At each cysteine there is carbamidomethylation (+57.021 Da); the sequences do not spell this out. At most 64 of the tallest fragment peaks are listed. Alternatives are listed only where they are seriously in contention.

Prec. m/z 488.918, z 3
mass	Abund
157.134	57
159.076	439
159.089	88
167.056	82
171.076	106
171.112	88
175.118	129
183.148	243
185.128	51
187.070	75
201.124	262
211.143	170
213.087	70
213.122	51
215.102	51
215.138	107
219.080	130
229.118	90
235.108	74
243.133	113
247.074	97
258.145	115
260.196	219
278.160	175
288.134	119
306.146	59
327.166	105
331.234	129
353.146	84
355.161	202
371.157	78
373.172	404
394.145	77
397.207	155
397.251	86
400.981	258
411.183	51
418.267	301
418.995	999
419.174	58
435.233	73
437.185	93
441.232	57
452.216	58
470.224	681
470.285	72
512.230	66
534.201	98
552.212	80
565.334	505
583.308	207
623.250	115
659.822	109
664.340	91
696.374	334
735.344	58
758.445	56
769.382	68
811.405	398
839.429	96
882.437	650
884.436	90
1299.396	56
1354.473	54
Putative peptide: SAVDPIADMFSAIK
Certainty: 99%
Modifications: none; Elemental formula: C65H105N15O21S; Calculated monoisotopic mass: 1463.7330 Da; Bond coverage: 11 of 13; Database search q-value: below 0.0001; Observed mass: 1463.732 Da; Residues whose order the peaks leave open: S1-A2, I13-K14
Identified fragments: 157.134 [IA-CO internal]; 159.076 [b2]; 171.112 [AV internal]; 183.148 [PI-CO internal]; 185.128 [IA internal]; 187.070 [AD internal]; 201.124 [y4-NH3++]; 211.143 [PI internal]; 213.087 [DP internal]; 215.102 [VD internal]; 219.080 [DM-CO internal]; 235.108 [FS internal]; 247.074 [DM internal]; 258.145 [b3]; 260.196 [y2]; 288.134 [FSA-H2O internal]; 306.146 [FSA internal]; 331.234 [y3]; 355.161 [b4-H2O]; 373.172 [b4]; 394.145 [DMF internal]; 397.207 [DPIA internal]; 418.267 [y4]; 437.185 [MFSA internal]; 452.216 [b5-H2O]; 470.224 [b5]; 565.334 [y5]; 583.308 [b6]; 696.374 [y6]; 811.405 [y7]; 882.437 [y8]

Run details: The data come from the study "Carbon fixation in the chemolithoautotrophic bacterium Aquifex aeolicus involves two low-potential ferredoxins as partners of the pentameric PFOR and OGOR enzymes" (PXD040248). Species: Aquifex aeolicus. Sample conditions: strain: VF5; material: cells; medium: SME mineral medium with thiosulfate under H2/CO2; time: late exponential phase; extract: total protein extract (5% SDS), S-Trap digestion. enzyme=trypsin. Fragmentation: HCD; instrument: Q Exactive.